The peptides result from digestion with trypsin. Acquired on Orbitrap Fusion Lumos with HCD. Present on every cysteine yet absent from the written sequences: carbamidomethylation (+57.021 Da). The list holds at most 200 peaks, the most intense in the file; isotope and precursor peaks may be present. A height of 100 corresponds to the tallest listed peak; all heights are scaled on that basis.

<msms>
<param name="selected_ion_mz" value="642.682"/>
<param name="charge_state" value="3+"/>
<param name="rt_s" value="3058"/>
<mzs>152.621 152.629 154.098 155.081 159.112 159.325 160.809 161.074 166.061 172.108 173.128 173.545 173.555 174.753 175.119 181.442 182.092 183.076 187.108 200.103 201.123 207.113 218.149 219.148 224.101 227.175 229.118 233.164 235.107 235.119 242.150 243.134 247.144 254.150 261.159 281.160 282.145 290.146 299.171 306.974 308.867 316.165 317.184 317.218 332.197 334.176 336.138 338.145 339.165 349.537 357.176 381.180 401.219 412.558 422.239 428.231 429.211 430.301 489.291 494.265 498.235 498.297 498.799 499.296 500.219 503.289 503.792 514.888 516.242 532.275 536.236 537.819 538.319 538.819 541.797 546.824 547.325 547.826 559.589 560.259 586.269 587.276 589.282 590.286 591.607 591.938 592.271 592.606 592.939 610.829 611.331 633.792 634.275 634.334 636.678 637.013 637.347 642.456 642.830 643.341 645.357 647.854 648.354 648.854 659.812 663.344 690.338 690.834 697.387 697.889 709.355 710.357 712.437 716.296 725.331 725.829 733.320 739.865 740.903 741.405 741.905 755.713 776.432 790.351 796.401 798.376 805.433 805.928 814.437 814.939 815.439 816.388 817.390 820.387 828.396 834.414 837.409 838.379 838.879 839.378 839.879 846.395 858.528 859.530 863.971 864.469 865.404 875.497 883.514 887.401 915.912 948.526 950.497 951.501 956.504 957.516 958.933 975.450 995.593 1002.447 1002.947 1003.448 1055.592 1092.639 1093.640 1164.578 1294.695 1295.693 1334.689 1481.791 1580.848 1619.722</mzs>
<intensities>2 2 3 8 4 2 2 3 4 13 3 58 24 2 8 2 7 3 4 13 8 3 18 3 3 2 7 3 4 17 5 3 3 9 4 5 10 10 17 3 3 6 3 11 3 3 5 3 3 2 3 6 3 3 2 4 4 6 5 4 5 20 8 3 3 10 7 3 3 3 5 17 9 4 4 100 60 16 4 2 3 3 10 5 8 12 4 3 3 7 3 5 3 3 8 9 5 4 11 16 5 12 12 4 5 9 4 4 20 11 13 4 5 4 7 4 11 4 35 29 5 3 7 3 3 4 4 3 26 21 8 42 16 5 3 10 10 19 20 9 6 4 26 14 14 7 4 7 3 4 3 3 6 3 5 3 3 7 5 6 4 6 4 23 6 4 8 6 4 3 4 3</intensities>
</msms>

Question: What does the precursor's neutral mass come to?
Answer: Using (m/z − 1.00728) × 3, the mass is 1925.024 Da.

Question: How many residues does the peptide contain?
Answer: 18 residues.

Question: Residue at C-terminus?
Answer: K, lysine.

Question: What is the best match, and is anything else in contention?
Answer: QAVFSVSDPHSEIVLVAK (prob. 0.99)

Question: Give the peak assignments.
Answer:
- y3++, 159.112
- a2, 172.108
- b2-H2O, 182.092
- b2-NH3, 183.076
- internal-SV, 187.108
- b2, 200.103
- y2-NH3, 201.123
- internal-FS-CO, 207.113
- y2, 218.149
- internal-VF-CO, 219.148
- internal-FS, 235.107
- internal-PH, 235.119
- internal-EI, 243.134
- internal-VF, 247.144
- b3-H2O, 281.160
- b3-NH3, 282.145
- b3, 299.171
- internal-VFS-H2O, 316.165
- y3, 317.218
- internal-VFS, 334.176
- b4-H2O, 428.231
- b4-NH3, 429.211
- y4, 430.301
- y9-H2O++, 489.291
- y9++, 498.297
- y9++ iso1, 498.799
- y9++ iso2, 499.296
- b5-NH3, 516.242
- y10-H2O++, 537.819
- y10-H2O++ iso1, 538.319
- y10-H2O++ iso2, 538.819
- y10++, 546.824
- y10++ iso1, 547.325
- y10++ iso2, 547.826
- b12-H2O++, 633.792
- precursor-H2O+++, 636.678
- precursor-H2O+++ iso1, 637.013
- precursor-H2O+++ iso2, 637.347
- y12++, 647.854
- y12++ iso1, 648.354
- y12++ iso2, 648.854
- internal-PHSEIV, 663.344
- b13-H2O++, 690.338
- b13-H2O++ iso1, 690.834
- y13++, 697.387
- y13++ iso1, 697.889
- b14-H2O++, 739.865
- y14++, 740.903
- y14++ iso1, 741.405
- y14++ iso2, 741.905
- b15-H2O++, 796.401
- y15-H2O++, 805.433
- y15-H2O++ iso1, 805.928
- y15++, 814.437
- y15++ iso1, 814.939
- y15++ iso2, 815.439
- b8-H2O, 816.388
- b8-H2O iso1, 817.390
- y8, 858.528
- y8 iso1, 859.530
- y16++, 863.971
- y16++ iso1, 864.469
- y9, 995.593
- y10, 1092.639
- y10 iso1, 1093.640
- y12, 1294.695
- y12 iso1, 1295.693

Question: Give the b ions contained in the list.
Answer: b2 and b3.